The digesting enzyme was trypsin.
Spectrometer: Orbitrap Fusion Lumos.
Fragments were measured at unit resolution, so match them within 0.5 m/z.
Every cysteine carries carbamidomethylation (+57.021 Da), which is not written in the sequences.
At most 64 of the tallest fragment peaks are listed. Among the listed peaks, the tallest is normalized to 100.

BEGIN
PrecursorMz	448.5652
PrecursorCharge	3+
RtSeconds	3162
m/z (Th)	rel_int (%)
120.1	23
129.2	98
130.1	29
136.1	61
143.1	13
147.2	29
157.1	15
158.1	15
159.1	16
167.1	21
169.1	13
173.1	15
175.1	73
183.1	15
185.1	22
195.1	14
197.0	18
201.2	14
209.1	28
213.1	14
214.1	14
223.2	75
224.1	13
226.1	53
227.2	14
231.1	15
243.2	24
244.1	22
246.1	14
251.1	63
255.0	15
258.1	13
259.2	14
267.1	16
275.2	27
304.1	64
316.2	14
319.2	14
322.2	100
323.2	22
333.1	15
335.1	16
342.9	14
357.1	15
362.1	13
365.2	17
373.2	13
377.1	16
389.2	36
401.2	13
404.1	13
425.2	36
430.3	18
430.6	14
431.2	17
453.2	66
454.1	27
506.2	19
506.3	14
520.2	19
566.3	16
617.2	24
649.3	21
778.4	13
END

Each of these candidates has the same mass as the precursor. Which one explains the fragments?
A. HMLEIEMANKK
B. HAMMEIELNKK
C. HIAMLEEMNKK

Chosen: C (HIAMLEEMNKK).

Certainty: 99%
Peaks accounted for:
  129.2 y1-H2O
  147.2 y1
  223.2 a2
  251.1 b2
  275.2 y2
  304.1 b3-H2O
  322.2 b3
  389.2 y3
  453.2 b4
  454.1 b4 13C
  520.2 y4
  566.3 b5
  649.3 y5
  778.4 y6